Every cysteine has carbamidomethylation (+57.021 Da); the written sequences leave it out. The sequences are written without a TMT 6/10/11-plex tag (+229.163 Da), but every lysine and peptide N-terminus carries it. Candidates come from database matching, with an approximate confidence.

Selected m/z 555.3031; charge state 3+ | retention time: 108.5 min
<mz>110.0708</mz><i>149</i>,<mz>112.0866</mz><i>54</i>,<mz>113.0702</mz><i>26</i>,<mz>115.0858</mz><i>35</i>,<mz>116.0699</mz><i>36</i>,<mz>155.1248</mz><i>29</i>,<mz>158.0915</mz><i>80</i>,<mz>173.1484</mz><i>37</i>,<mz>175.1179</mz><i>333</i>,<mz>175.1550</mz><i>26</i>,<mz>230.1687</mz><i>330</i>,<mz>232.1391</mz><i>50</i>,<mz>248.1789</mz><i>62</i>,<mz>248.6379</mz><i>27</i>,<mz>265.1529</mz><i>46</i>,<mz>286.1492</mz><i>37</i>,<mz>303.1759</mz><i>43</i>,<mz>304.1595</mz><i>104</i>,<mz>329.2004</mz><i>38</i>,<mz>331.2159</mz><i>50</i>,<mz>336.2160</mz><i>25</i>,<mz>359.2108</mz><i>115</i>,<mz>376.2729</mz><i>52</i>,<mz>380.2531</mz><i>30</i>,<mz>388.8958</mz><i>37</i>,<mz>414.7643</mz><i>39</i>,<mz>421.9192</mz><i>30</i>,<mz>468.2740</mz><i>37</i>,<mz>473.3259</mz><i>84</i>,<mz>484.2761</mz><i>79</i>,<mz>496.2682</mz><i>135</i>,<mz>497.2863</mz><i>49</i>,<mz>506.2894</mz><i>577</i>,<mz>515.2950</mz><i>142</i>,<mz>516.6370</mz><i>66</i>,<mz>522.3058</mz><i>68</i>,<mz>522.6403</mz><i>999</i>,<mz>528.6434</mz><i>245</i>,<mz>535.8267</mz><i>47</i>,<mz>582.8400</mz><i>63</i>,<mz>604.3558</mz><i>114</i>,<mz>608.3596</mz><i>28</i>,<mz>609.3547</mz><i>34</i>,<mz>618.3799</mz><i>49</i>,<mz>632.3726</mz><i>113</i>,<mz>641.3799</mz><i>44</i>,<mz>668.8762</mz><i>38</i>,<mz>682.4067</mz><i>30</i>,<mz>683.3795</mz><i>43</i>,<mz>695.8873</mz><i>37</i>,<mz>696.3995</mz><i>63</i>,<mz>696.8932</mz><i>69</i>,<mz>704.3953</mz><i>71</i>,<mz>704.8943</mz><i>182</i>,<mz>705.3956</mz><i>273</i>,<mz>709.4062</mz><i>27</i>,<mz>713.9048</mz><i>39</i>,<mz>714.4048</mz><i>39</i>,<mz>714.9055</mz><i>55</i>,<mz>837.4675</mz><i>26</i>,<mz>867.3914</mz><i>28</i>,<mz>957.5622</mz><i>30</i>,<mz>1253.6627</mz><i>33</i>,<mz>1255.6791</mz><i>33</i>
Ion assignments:
* 175.12 = y1
* 303.18 = y2
* 380.25 = y4++
* 359.21 = b1
* 496.27 = b2
* 248.64 = b2++
* 609.35 = b3
* 158.09 = y1-NH3
* 286.15 = y2-NH3
* 414.76 = y5-H3PO4++
* 957.56 = y6-H3PO4
* 535.83 = y7-H3PO4++
* 604.36 = y8-H3PO4++
* 582.84 = b6-H3PO4++
* 632.37 = b7-H3PO4++
* 696.40 = b8-H3PO4++
* 331.22 = a1
* 468.27 = a2
* 522.64 = p-H3PO4+++
* 110.07 = immonium H
* 112.09 = immonium R-NH3
* 230.17 = intact tag
Putative peptide: EHLES[Phospho]KVQR
Match confidence: 99%
Also possible: nothing close
PTMs: phosphorylation on S5; Molecular formula: C63[13C]8H121N18[15N]2O23P; Monoisotopic mass: 1662.8860 Da; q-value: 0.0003; Source protein: Outer dynein arm protein 1 (ODA1, A8JF70); Residues: 514-522; Species: Chlamydomonas reinhardtii; Measured neutral mass: 1662.887 Da

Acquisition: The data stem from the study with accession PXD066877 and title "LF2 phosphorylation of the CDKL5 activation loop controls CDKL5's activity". Biological source: Chlamydomonas reinhardtii. Experimental condition: method: TMT 6-plex, Q Exactive Plus. For digestion, trypsin was used. Fragmentation mode: HCD.